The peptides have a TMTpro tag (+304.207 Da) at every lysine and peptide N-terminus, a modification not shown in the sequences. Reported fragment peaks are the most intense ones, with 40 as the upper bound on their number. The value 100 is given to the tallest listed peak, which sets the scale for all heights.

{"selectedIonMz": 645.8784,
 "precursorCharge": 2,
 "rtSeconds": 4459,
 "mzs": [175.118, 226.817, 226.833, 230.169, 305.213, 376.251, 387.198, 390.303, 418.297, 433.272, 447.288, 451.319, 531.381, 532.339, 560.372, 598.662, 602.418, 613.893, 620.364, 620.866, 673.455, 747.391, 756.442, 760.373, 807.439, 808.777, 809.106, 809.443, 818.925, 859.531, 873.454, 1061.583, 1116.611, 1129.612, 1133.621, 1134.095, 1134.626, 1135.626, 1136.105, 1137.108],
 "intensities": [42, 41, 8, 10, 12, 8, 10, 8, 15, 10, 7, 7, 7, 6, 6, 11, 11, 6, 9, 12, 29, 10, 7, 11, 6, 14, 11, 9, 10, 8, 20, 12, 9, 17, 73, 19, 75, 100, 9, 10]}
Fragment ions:
y1 175.12
cleaved tag 305.21
a1 390.30
b1 418.30
b2 531.38
b3 602.42
b4 673.46
y6 760.37
b5 859.53
y7 873.45
Peptide matches:
* LLAAWQER (very high, 99%)
Modifications: only the fixed ones; Calculated monoisotopic mass: 1289.7417 Da; Error: +0.5 ppm; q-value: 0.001; Neutral mass: 1289.742 Da; Residues whose order the peaks leave open: Q6-E7

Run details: Proteins were proteolysed with trypsin. The spectra were recorded on Orbitrap Fusion Lumos.